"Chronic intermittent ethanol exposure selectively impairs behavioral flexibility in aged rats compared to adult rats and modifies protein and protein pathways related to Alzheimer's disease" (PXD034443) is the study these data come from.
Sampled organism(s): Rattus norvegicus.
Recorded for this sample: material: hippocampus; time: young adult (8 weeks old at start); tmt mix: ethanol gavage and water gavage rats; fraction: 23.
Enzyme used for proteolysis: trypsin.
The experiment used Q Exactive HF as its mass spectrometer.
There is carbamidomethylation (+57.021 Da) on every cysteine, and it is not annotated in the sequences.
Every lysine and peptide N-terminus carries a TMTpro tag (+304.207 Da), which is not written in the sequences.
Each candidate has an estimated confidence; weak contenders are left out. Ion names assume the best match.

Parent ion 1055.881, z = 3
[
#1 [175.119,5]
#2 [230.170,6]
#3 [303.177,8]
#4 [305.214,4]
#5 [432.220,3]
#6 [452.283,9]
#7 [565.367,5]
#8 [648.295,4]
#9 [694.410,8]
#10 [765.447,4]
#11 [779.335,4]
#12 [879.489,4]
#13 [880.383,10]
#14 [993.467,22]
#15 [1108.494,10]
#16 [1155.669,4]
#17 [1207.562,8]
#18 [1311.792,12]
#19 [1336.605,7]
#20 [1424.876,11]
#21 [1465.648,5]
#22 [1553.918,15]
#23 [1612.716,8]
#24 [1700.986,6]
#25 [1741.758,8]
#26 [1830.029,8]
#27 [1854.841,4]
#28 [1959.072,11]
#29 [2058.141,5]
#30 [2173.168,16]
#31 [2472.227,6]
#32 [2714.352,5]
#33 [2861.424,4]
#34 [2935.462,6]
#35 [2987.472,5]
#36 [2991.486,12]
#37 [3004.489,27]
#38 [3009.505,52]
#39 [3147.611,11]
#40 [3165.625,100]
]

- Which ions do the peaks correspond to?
  175.119 → y1
303.177 → y2
305.214 → whole tag
432.220 → y3
452.283 → b1
565.367 → b2
648.295 → y5
694.410 → b3
765.447 → b4
779.335 → y6
879.489 → b5
880.383 → y7
993.467 → y8
1108.494 → y9
1207.562 → y10
1311.792 → b6
1336.605 → y11
1424.876 → b7
1465.648 → y12
1553.918 → b8
1612.716 → y13
1700.986 → b9
1741.758 → y14
1830.029 → b10
1854.841 → y15
1959.072 → b11
2058.141 → b12
2173.168 → b13
2472.227 → y18
2714.352 → y20
3165.625 → p

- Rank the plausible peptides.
  FLEANKIEFEEVDITMSEEQR [99%]

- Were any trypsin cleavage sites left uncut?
  1; cleavage was missed after K6.

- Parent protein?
  SH3 domain binding glutamate-rich protein like 2 (Sh3bgrl2, A0ABK0LV52), residues 26 to 46.

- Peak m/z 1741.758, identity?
  The peak at m/z 1741.758 comes from y14, that is, the last 14 residues (EFEEVDITMSEEQR), charge 1+.